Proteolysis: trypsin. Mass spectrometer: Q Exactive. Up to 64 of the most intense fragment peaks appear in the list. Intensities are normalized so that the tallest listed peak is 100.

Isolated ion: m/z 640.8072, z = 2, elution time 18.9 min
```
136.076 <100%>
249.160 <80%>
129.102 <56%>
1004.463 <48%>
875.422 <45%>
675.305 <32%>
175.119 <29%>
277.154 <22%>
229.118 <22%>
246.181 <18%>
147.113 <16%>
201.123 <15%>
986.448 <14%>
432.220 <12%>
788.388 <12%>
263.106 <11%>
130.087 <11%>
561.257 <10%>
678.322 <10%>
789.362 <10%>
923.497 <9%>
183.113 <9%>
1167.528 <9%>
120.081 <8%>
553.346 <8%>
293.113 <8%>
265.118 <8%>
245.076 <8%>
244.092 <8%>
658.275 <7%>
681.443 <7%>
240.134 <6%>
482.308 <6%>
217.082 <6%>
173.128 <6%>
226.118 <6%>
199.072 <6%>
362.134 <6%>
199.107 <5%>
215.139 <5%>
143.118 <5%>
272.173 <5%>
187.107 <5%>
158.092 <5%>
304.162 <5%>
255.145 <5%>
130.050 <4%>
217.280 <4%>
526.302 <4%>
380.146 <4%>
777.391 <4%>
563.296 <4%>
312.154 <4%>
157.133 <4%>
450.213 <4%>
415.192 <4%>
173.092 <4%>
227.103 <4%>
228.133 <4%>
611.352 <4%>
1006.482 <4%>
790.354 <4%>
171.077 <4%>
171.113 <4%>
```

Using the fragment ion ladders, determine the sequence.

The precursor at m/z 640.8072, charge 2+, has a neutral mass of 1279.600 Da.

The y ions, taken from the C-terminus, build up from water plus a proton (19.018):
y1 175.119: +156.101 = R
y2 304.162: +129.043 = E
y3 432.220: +128.058 = Q
y4 561.257: +129.037 = E
y5 675.305: +114.048 = N
y6 788.388: +113.083 = L/I
y7 875.422: +87.034 = S
y8 1004.463: +129.041 = E
y9 1167.528: +163.065 = Y
MH+ - last y ion: 113.08 = L/I

With a calculated mass of 1279.604 Da, LYESINEQER is the matched peptide. The steps do not tell L from I, so the letters chosen there are not shown by the ladders.

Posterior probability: 99%
Matched peaks:
Y immonium: 136.076
y1-NH3: 158.092
int(SI-CO): 173.128
y1: 175.119
int(SI-H2O): 183.113
int(ES-H2O): 199.072
int(SI): 201.123
int(ES): 217.082
int(IN): 228.133
int(NE): 244.092
a2: 249.160
int(YE-CO): 265.118
b2: 277.154
int(YE): 293.113
y2: 304.162
int(YES-H2O): 362.134
int(YES): 380.146
y3-NH3: 415.192
y3: 432.220
y4: 561.257
y5-NH3: 658.275
y5: 675.305
y6: 788.388
y7: 875.422
y8-H2O: 986.448
y8: 1004.463
y9: 1167.528